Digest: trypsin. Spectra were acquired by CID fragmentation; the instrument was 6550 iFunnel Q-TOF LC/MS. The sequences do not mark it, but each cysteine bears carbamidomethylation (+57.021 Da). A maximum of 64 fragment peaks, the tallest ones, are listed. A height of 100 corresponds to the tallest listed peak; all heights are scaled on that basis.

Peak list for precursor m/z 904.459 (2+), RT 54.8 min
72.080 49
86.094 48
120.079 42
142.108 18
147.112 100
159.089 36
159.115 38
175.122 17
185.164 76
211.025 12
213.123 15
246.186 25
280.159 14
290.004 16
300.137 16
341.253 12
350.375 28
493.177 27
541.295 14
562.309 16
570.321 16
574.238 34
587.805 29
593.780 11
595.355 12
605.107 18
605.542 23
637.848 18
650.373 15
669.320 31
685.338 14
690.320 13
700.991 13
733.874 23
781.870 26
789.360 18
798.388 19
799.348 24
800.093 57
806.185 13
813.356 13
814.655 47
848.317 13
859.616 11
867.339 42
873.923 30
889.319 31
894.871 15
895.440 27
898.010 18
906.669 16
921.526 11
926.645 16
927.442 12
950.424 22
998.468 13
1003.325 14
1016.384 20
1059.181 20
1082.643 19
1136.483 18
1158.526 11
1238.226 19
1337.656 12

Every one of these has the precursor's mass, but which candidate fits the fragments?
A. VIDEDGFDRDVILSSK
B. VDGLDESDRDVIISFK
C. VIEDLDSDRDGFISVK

Pick C, VIEDLDSDRDGFISVK.

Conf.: 0.98
Fragment assignments: imm(V) at 72.080, imm(L/I) at 86.094, imm(F) at 120.079, y1 at 147.112, a2 at 185.164, b5 at 570.321, b6 at 685.338, y13 2+ at 733.874, b14 2+ at 781.870, y14-H2O 2+ at 789.360, y14 2+ at 798.388, precursor-H2O 2+ at 895.440, y8 at 921.526, b10 at 1158.526